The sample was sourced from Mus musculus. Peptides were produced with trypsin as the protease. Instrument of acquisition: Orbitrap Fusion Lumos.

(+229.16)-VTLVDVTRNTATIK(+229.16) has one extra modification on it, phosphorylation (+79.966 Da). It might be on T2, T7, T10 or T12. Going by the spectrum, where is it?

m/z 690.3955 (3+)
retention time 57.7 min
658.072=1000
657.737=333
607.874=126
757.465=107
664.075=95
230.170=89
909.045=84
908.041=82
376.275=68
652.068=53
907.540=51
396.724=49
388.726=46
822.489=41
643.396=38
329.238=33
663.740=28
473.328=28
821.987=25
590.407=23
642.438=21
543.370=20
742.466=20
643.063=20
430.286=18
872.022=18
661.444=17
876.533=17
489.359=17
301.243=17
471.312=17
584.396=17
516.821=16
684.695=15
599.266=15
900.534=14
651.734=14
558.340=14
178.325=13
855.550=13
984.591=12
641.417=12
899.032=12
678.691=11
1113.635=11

(+229.16)-VTLVDVT(+79.97)RNTATIK(+229.16), with T7 as the site. The evidence from y7++ at 516.821 and y6 at 876.533 fits T7 and not T10. T7 accounts for b3 at 543.370, b4 at 642.438 and b5 at 757.465, which T2 cannot do. What is seen for y3 at 590.407, y4 at 661.444 and y6 at 876.533 fits T7 and does not fit T12.

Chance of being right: 98%
Peak identities: y1 at 376.275, y2 at 489.359, y3 at 590.407, y4 at 661.444, y6 at 876.533, y7++ at 516.821, b1 at 329.238, b2 at 430.286, b3 at 543.370, b4 at 642.438, b5 at 757.465, y8-H3PO4++ at 558.340, y9-H3PO4++ at 607.874, y13-H3PO4++ at 821.987, a1 at 301.243, parent-H3PO4+++ at 657.737, intact tag at 230.170, y13-H3PO4++ M+1 at 822.489